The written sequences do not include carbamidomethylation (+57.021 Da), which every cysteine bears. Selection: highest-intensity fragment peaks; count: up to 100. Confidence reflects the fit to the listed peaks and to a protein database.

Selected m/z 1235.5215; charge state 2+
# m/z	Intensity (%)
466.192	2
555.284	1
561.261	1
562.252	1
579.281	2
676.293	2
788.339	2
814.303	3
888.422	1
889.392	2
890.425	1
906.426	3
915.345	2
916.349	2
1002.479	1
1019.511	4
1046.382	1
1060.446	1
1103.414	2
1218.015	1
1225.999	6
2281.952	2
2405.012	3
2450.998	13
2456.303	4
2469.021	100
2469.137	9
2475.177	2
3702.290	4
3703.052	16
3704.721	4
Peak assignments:
- 466.192: b4
- 561.261: b5-H2O
- 562.252: b5-NH3
- 579.281: b5
- 676.293: b6-NH3
- 814.303: y6
- 889.392: b8-H2O
- 915.345: y7
- 916.349: y7 13C
- 1002.479: b9-H2O
- 1046.382: y8
- 1103.414: y9
- 2281.952: y19
Candidates:
* TSYNLNDVLSEMGMTDM(ox)FDDR (0.90)
Modifications: oxidation on M17
Calculated monoisotopic mass: 2469.0134 Da
Bond coverage: 7 of 20
Neutral mass: 2469.028 Da

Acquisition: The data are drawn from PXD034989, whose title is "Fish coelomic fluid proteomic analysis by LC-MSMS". Cleavage enzyme: trypsin. MS/MS acquired on timsTOF Pro.